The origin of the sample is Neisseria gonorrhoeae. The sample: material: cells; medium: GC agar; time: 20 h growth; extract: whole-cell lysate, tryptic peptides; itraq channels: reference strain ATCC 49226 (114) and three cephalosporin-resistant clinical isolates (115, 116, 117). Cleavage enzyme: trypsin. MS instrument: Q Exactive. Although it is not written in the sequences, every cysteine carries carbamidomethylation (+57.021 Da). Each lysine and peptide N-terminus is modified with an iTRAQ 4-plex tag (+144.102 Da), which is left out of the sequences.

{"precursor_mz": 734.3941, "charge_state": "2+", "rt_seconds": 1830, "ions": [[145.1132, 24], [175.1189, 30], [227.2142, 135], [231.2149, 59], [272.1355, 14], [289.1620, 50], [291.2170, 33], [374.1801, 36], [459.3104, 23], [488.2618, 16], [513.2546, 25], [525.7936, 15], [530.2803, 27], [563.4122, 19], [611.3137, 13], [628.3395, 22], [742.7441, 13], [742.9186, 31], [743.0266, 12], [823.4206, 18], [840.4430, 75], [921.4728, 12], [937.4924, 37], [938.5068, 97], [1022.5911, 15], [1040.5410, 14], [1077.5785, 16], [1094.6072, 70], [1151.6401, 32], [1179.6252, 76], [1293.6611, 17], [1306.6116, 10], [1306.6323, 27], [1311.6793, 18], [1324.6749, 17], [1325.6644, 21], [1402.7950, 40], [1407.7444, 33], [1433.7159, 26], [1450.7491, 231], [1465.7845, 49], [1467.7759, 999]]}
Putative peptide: GGDRPVNPLENR
Certainty: 0.99
Runners-up: n/a
Formula: C58[13C]3H102N21[15N]O20
Mass error: +1.7 ppm
Share of listed intensity explained: 65%
Bond coverage: 7 of 11
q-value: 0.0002
Observed mass: 1466.774 Da
Order not shown by the fragments: G1-D3, P5-N7
Ions assigned:
175.1189 → y1
272.1355 → y2-NH3
289.1620 → y2
374.1801 → b3
513.2546 → b4-NH3
525.7936 → b9++
530.2803 → b4
611.3137 → y5-NH3
628.3395 → y5
823.4206 → b7-NH3
840.4430 → b7
921.4728 → y8-NH3
937.4924 → b8
938.5068 → y8
1077.5785 → y9-NH3
1094.6072 → y9
1179.6252 → b10
1293.6611 → b11
1467.7759 → precursor